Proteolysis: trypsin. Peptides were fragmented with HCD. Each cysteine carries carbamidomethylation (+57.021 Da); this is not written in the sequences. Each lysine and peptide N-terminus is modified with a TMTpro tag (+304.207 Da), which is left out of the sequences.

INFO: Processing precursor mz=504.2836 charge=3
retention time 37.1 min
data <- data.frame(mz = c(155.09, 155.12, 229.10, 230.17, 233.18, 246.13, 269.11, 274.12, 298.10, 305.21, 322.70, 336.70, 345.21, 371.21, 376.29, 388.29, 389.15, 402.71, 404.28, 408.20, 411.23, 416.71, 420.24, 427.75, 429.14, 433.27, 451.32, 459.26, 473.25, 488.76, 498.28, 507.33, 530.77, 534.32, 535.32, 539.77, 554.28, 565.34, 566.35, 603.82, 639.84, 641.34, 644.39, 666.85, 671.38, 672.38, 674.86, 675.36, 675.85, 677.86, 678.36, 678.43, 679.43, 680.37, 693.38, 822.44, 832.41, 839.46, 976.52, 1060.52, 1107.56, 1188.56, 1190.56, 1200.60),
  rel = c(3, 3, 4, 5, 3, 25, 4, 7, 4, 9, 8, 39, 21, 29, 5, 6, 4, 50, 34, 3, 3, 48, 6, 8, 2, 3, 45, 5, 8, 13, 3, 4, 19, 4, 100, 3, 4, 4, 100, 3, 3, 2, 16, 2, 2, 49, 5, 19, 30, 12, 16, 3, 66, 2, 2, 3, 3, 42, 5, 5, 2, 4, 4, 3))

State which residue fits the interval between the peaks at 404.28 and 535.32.
gap=131.04; residue=methionine (M); residue mass=131.04

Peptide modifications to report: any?
None to report.

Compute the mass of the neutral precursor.
Taking the proton mass 1.00728 off the m/z and then multiplying by 3 gives 1509.829 Da.

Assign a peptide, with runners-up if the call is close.
VMHCLDK - 99%

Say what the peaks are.
b2 535.32; y2 566.35; y3 679.43; b3 672.38; b4++ 416.71; y1 451.32; y4 839.46; b3++ 336.70; b1 404.28; internal CL-CO 246.13; b6++ 530.77; a3 644.39; y5++ 488.76; tag ion 305.21; b5++ 473.25; internal CL 274.12; y4++ 420.24; a1 376.29; b6 1060.52; y5 976.52; internal CLD 389.15; y6++ 554.28; a2 507.33; internal MH 269.11; internal HC 298.10; y4-H2O++ 411.23; y4-NH3 822.44; precursor-H2O+++ 498.28; b4 832.41; y6 1107.56; internal MHC 429.14

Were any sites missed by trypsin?
None present.

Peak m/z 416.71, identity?
The peak at m/z 416.71 is assigned to b4++, which represents the first 4 residues (VMHC), charge 2+.

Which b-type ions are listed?
b1, b2, b3, b4, b5 and b6.